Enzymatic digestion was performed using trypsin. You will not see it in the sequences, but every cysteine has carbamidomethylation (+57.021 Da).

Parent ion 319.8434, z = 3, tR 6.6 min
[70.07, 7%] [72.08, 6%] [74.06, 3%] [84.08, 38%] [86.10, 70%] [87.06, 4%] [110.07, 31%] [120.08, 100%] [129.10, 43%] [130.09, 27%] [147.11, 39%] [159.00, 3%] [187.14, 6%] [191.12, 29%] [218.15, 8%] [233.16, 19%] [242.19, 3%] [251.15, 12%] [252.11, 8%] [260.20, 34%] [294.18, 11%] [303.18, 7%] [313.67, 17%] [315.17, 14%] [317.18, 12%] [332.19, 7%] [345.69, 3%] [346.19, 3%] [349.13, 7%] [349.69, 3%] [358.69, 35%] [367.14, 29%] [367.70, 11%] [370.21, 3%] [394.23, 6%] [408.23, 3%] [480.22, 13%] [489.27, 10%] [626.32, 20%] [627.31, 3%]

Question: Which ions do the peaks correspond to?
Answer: 74.06 = y1++, 84.08 = immonium K-NH3, 86.10 = immonium L/I, 87.06 = immonium N, 110.07 = immonium H, 120.08 = immonium F, 129.10 = y1-H2O, 130.09 = y1-NH3, 147.11 = y1, 191.12 = a2, 242.19 = y2-H2O, 251.15 = int(IH), 252.11 = int(HN), 260.20 = y2, 313.67 = y5++, 332.19 = b3, 367.14 = int(HND), 370.21 = y6++, 480.22 = int(IHND), 489.27 = y4, 626.32 = y5

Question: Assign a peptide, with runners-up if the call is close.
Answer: AFIHNDLK [very strong]

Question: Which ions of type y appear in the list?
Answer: y1, y2, y4, y5 and y6.

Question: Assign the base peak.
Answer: The peak at m/z 120.08 comes from immonium F, that is, the immonium ion of phenylalanine.